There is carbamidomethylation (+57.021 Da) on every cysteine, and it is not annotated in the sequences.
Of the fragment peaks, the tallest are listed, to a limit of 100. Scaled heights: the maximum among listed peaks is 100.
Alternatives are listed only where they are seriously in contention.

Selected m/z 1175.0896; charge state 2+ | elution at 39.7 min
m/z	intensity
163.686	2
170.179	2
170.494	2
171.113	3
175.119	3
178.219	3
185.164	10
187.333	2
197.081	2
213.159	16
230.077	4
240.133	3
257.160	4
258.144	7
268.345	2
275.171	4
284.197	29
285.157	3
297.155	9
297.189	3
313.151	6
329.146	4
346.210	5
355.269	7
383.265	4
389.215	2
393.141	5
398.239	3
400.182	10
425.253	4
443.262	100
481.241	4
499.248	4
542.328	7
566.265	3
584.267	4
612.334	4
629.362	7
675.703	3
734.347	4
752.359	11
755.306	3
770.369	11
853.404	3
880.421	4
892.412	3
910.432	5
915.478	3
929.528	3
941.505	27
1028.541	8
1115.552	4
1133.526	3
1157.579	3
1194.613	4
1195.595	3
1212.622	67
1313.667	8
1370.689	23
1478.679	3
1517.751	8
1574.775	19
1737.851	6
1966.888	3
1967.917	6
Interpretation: VIAVNDYGFGTPSSPSQSVPAQK 0.99
Formula: C104H161N27O35; Calculated monoisotopic mass: 2348.1648 Da; Protein: Protein sidekick-2 (SDK2, Q58EX2); Taxon: Homo sapiens; Observed mass: 2348.165 Da
Peaks accounted for: {"internal AV": 171.113, "a(2)": 185.164, "b(2)": 213.159, "internal ND": 230.077, "y(2)-H2O": 257.160, "y(2)-NH3": 258.144, "y(2)": 275.171, "b(3)": 284.197, "internal AVN": 285.157, "internal PAQ": 297.155, "internal PSQ": 313.151, "internal VND": 329.146, "y(3)": 346.210, "a(4)": 355.269, "b(4)": 383.265, "internal NDY": 393.141, "internal IAVN": 398.239, "internal AVND": 400.182, "y(4)-H2O": 425.253, "y(4)": 443.262, "internal PSQSV": 499.248, "y(5)": 542.328, "internal PSSPSQ": 584.267, "b(6)": 612.334, "y(6)": 629.362, "y(9)": 941.505, "y(10)": 1028.541, "y(12)-H2O": 1194.613, "y(12)-NH3": 1195.595, "y(12)": 1212.622, "y(13)": 1313.667, "y(14)": 1370.689, "y(15)": 1517.751, "y(16)": 1574.775, "y(17)": 1737.851}

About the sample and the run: Species of origin: Homo sapiens. Flag immunoprecipitation-mass spectrometry was used to find proteins that interact with CDK4, seeking deubiquitinases that control CDK4 stability. HEK-293T cells were transfected with Flag-tagged CDK4 or an empty Flag vector and the anti-Flag pull-downs were compared. Recorded for this sample: strain: HEK-293T; material: cells; genotype: Flag-CDK4 overexpression; treatment: anti-Flag immunoprecipitation; time: 48 h after transfection; extract: Flag M2-agarose pull-down, SDS-PAGE. Enzyme: trypsin. These are HCD spectra acquired on Orbitrap Fusion Lumos.